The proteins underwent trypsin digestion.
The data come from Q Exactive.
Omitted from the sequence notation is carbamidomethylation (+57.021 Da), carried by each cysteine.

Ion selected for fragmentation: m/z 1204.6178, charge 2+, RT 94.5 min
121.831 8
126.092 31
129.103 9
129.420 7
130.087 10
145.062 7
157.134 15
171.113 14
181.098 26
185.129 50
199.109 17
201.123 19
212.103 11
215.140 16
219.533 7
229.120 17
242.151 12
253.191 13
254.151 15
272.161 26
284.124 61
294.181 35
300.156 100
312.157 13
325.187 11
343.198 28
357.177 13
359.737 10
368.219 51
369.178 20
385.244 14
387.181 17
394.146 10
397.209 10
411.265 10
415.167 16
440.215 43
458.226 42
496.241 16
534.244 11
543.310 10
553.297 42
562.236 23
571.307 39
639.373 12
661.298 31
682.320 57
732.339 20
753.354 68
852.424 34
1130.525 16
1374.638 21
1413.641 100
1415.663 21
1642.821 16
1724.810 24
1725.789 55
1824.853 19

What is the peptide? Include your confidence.
ALDLTGLPTLPADMFVAWDSFK
Confidence in the match: 0.99

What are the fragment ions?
{"y12": 1413.641, "b3": 300.156, "y6": 753.354, "PAD internal": 284.124, "y5": 682.320, "b2": 185.129, "b6-H2O": 553.297, "b6": 571.307, "y2": 294.181, "y7": 852.424, "PADMFV internal": 661.298, "PT-H2O internal": 181.098, "a3": 272.161, "y15": 1724.810, "PADMF internal": 562.236, "LD-CO internal": 201.123, "LD internal": 229.120, "PT internal": 199.109, "y4": 496.241, "LT internal": 215.140, "y9": 1130.525, "PADM internal": 415.167, "a2": 157.134, "GL internal": 171.113, "LTGL internal": 385.244, "LPAD internal": 397.209, "a6": 543.310, "y1-NH3": 130.087, "y1-H2O": 129.103}

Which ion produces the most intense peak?
mz=1413.641; ion=y12; description=the last 12 residues (PADMFVAWDSFK), charge 1+

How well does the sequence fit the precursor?
With a calculated m/z of 1204.6140, the error comes to +3.2 ppm.

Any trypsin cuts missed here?
There are none.